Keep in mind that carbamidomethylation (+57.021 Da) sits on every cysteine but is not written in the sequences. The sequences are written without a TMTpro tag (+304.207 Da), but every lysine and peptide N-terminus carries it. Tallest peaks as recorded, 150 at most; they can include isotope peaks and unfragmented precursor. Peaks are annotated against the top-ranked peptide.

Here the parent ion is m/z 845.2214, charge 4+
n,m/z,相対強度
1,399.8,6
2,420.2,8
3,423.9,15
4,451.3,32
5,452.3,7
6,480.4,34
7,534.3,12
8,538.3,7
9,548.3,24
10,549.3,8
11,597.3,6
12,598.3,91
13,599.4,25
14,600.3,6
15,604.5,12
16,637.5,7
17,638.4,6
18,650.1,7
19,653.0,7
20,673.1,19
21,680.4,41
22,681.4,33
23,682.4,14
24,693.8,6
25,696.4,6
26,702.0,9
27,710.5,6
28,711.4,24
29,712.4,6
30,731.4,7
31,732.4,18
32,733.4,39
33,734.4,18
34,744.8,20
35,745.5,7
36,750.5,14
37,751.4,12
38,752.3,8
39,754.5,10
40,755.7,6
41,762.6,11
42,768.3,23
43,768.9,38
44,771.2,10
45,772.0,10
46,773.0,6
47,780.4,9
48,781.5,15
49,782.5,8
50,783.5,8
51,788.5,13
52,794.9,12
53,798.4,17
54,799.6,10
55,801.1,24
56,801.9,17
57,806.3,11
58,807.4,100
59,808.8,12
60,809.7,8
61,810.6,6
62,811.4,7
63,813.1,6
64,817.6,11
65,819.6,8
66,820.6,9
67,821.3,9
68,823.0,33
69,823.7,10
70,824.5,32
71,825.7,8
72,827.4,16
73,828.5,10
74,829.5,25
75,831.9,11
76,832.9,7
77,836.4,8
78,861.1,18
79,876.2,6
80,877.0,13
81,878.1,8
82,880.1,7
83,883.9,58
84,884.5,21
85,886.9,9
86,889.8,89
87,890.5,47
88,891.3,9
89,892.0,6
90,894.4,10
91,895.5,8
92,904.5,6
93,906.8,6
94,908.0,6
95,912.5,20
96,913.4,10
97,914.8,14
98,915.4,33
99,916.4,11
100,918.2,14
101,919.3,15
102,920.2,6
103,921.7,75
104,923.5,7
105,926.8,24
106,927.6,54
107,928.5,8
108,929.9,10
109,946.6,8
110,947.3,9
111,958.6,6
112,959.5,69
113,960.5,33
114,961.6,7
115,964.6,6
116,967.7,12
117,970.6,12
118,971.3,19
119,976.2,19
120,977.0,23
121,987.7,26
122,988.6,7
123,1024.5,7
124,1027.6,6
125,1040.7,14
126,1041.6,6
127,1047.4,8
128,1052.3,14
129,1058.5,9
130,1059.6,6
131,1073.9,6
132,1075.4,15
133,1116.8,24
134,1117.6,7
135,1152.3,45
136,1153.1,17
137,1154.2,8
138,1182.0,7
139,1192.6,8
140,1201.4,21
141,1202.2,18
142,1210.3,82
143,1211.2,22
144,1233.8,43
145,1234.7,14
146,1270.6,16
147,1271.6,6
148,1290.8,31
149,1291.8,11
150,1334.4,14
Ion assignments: 451.3 is y1, 598.3 is y2, 711.4 is y3, 798.4 is y4, 912.5 is y5, 1075.4 is y6, 919.3 is y10 2+, 1040.7 is y12 2+, 1210.3 is y15 2+, 807.4 is y15 3+, 604.5 is b3, 733.4 is b4, 959.5 is b6, 987.7 is b12 2+, 1052.3 is b13 2+, 1116.8 is b14 2+, 1152.3 is b15 2+, 1233.8 is b16 2+, 1290.8 is b17 2+, 1334.4 is b18 2+, 452.3 is y1 isotope, 599.4 is y2 isotope, 712.4 is y3 isotope, 734.4 is b4 isotope, 799.6 is y4 isotope, 913.4 is y5 isotope, 960.5 is b6 isotope
First choice: SVLELIPELNEKEEAYNSLM[+15.9949]K, 99%
PTMs: oxidation on M20; Formula: C132[13C]21H252N28[15N]6O47S; Calculated monoisotopic mass: 3376.8621 Da; Mass error: -1.7 ppm; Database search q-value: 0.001; Source protein: Leucine-rich PPR motif-containing protein, mitochondrial (LRPPRC, P42704); Position in protein: 1306-1326; Species: Homo sapiens; Order not shown by the fragments: S1-L3, P7-L9, N10-E11

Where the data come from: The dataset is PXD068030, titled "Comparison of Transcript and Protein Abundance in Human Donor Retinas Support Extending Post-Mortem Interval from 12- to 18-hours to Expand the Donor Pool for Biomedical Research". The sample under study is from Homo sapiens. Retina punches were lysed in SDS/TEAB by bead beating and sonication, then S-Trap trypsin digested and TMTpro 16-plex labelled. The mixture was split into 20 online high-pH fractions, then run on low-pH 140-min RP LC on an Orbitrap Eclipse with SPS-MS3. Proteolytic enzyme: trypsin. Instrument and fragmentation method: Orbitrap Eclipse, CID. MS2 resolution: low (0.5 m/z tolerance).